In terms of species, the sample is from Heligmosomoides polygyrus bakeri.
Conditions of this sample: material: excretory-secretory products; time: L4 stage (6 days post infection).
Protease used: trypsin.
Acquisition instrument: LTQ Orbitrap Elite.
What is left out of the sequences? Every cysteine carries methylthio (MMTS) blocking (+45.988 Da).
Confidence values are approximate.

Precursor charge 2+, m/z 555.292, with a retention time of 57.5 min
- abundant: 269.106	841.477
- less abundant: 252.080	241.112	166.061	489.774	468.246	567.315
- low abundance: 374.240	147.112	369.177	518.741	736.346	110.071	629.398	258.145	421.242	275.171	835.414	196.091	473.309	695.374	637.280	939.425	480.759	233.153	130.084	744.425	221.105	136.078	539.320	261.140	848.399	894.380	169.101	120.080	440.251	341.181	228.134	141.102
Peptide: MHPDGVVVQK - confident
Calculated monoisotopic mass: 1108.5699 Da | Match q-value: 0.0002 | Taxon: Heligmosomoides polygyrus | Neutral mass: 1108.569 Da | Stretches of unproven order: G5-V6
Peak annotations: 269.106 = b2, 841.477 = y8, 241.112 = a2, 489.774 = y9^2, 468.246 = internal PDGVV, 567.315 = internal PDGVVV, 374.240 = y3, 147.112 = y1, 369.177 = internal PDGV, 736.346 = b7, 110.071 = H immonium, 629.398 = y6, 258.145 = y2-17, 421.242 = y8^2, 275.171 = y2, 835.414 = b8, 473.309 = y4, 637.280 = b6, 130.084 = y1-17, 744.425 = y7, 228.134 = internal VQ